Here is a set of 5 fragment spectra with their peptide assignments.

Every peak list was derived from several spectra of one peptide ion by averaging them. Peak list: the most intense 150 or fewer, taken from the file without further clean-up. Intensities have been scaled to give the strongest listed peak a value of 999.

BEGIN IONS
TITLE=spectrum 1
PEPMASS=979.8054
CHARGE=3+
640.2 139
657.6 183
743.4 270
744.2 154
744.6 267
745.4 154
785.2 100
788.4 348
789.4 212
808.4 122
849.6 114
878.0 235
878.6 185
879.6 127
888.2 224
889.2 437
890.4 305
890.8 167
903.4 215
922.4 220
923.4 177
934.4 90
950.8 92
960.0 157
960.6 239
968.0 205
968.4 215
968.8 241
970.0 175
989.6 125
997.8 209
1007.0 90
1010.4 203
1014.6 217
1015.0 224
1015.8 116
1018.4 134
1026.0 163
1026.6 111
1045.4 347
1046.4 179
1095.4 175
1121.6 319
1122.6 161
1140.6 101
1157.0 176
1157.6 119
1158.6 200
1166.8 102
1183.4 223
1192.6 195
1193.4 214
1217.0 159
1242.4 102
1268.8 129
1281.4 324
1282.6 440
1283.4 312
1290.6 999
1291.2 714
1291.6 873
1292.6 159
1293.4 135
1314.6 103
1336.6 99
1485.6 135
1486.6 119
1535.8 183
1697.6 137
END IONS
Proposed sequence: ATGKPVAATLC(cam)IGPDGDMHGVTPGEC(cam)AVR [99%]
Modifications: carbamidomethylation on C11 and carbamidomethylation on C26
Formula: C122H201N37O41S3
Peaks accounted for:
1290.6 → y25++
889.2 → y8
788.4 → y7
1045.4 → y10
1121.6 → y21++
743.4 → y14++
878.0 → y17++
1183.4 → b12 or y23-H2O++
1014.6 → y19++
789.4 → y7 13C
1192.6 → y23++
878.6 → b18++
1046.4 → y10 13C
1157.0 → y22++
1217.0 → b25++
1697.6 → y16
1485.6 → y14
1486.6 → y14 13C
849.6 → y16++
1242.4 → y24++
934.4 → y18++

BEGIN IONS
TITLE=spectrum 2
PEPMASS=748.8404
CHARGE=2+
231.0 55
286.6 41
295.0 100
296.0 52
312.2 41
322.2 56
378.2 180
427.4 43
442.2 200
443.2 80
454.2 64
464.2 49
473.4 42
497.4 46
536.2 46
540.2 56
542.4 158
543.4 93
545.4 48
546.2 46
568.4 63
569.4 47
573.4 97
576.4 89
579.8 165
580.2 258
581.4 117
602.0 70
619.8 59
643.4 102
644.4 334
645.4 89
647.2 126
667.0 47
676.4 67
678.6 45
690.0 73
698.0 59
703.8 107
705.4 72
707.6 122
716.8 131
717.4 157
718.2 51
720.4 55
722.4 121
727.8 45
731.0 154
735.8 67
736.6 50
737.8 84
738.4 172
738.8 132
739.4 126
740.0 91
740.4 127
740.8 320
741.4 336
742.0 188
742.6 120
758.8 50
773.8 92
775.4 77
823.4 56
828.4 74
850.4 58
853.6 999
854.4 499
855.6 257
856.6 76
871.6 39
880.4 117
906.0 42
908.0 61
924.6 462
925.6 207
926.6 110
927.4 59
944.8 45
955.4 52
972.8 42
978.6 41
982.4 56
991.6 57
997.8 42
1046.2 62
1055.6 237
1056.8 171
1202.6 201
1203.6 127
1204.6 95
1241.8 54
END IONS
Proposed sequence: M(ox)M(ox)FMAPLTGYFR [99%]
Modifications: oxidation on M1 and oxidation on M2
Formula: C68H101N15O17S3
Peaks accounted for:
853.6 → y7
924.6 → y8
741.4 → b6
644.4 → b5
740.8 → p-NH3++
1055.6 → y9
925.6 → y8 13C
1202.6 → y10
442.2 → b3
542.4 → y4
1203.6 → y10 13C
643.4 → y5
573.4 → b4
645.4 → b5 13C
443.2 → b3 13C
602.0 → y10++
322.2 → y2
955.4 → b8
427.4 → y7++

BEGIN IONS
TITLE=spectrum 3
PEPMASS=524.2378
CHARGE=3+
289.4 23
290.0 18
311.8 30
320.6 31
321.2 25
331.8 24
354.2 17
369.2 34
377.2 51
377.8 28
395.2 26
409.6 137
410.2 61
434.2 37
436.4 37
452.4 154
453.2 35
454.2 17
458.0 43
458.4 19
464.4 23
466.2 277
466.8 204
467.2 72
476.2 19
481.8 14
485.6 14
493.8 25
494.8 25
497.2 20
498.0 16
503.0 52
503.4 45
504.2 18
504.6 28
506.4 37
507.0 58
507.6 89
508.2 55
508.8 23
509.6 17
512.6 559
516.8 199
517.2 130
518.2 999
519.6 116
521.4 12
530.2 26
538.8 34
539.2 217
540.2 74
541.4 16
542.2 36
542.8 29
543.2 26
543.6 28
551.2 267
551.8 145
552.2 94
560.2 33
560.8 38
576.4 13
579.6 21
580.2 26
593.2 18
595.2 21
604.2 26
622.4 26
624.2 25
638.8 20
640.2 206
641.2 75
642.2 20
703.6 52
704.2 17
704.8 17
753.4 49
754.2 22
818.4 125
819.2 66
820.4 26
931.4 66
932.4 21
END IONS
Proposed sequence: Q(pyro)PC(cam)HSPQLTSGTM(ox)K [99%]
Modifications: cyclisation to pyroglutamate on Q1, carbamidomethylation on C3 and oxidation on M13
Formula: C64H103N19O23S2
From protein: Ependymin (epd, P17561)
Protein positions: 27-40
Peaks accounted for:
518.2 → p-H2O+++
466.2 → b8++
551.2 → b10-H2O++
539.2 → y5
640.2 → y6
516.8 → b9++
452.4 → y4
409.6 → b7++
818.4 → b7
641.2 → y6 13C
540.2 → y5 13C
931.4 → b8
753.4 → y7
453.2 → y4 13C
369.2 → b3
395.2 → y3
932.4 → b8 13C

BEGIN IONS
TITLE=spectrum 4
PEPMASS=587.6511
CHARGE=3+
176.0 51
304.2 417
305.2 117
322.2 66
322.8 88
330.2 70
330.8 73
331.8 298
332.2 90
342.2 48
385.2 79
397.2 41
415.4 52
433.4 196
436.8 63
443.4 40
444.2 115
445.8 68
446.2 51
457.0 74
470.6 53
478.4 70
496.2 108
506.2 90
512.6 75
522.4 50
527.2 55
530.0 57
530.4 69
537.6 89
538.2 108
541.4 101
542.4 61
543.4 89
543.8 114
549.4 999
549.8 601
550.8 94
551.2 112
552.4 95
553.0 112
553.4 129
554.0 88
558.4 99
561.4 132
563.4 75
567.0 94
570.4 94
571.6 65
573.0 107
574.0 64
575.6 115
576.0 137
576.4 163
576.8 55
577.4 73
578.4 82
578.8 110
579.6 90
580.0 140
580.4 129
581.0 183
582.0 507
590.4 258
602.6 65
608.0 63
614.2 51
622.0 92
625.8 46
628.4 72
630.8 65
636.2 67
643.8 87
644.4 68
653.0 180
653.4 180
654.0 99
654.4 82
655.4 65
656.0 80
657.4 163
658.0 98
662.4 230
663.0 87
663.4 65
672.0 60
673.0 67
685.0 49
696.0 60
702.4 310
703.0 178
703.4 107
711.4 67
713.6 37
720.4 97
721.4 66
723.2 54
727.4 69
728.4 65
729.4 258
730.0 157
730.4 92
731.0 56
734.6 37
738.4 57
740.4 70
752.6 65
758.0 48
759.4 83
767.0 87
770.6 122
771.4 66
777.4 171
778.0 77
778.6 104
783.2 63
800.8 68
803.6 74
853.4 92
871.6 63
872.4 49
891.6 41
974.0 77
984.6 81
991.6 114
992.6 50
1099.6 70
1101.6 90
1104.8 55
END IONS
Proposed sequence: DGGKVTVITLDTKEER [99%]
Modifications: none
Formula: C74H129N21O28
Peaks accounted for:
549.4 → y15+++
582.0 → p-H2O+++
304.2 → y2
702.4 → y12++
729.4 → b14++
662.4 → y5
433.4 → y3
653.0 → y11++
777.4 → y6
657.4 → b7
561.4 → y4
991.6 → y8
553.0 → y9++
541.4 → b11-H2O++ or b6-NH3
558.4 → b6
759.4 → y6-H2O
984.6 → b10
1099.6 → b11
871.6 → b9
992.6 → y8 13C

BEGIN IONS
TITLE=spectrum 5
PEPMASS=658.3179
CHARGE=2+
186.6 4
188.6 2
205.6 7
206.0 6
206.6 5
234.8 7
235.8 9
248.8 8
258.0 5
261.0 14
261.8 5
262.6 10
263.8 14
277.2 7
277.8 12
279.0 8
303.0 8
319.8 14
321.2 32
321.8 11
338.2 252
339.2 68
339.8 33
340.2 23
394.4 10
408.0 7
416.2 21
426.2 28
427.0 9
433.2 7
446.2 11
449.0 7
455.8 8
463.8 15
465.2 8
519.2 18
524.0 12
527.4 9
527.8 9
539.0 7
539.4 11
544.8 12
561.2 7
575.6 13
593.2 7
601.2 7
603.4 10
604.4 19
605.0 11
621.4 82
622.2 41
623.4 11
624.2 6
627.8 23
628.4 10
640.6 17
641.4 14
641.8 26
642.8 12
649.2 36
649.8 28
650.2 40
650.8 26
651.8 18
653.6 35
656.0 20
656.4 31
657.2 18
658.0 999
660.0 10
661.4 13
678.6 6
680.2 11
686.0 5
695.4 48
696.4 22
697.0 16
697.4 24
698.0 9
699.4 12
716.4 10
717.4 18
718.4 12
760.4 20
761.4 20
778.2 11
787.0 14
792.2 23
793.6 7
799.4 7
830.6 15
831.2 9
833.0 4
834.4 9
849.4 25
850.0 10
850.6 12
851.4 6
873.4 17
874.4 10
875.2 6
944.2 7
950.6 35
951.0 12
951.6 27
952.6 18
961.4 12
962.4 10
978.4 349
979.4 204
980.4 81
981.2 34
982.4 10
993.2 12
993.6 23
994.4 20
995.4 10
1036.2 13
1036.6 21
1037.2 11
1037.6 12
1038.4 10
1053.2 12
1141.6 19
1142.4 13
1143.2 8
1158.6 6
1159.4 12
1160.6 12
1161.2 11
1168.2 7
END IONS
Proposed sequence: MMYLRPGEYR [99%]
Modifications: none
Formula: C58H90N16O15S2
Peaks accounted for:
978.4 → b8
338.2 → y2
979.4 → b8 13C
621.4 → y5
695.4 → b5
650.2 → p-NH3++
649.2 → p-H2O++
321.2 → y2-NH3
426.2 → b3
849.4 → b7
696.4 → b5 13C
760.4 → y6-NH3
1141.6 → b9
1142.4 → b9 13C

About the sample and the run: Material from Danio rerio was analysed. The data were collected using CID fragmentation. Fragment m/z values are accurate only to about 0.5.